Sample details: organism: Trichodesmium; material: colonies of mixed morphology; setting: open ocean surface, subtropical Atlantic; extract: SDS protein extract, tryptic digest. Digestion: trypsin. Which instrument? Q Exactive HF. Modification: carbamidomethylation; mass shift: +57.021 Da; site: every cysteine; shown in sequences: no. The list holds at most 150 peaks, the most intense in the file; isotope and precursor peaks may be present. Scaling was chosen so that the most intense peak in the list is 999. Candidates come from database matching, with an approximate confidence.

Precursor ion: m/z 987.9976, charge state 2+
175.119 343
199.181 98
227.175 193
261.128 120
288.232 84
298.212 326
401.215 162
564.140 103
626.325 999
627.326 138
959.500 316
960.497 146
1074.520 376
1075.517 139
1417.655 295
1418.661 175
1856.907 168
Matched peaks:
- 175.12: y1
- 401.22: y3
- 626.33: y5
- 959.50: y8
- 1074.52: y9
- 1417.66: y12
- 227.18: b2
- 199.18: a2
- 627.33: y5+i
- 960.50: y8+i
- 1075.52: y9+i
- 1418.66: y12+i
Candidate peptides:
1. ILSLMDEVDGYIPQPER, probability 90%
Modified residues: none
Formula: C87H139N21O29S
Theoretical neutral mass: 1973.9768 Da
Error: +1.9 ppm
Explained intensity: 81%
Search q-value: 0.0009
Order taken from the database: S3-M5, D6-V8, G10-I12, P13-Q14, P15-E16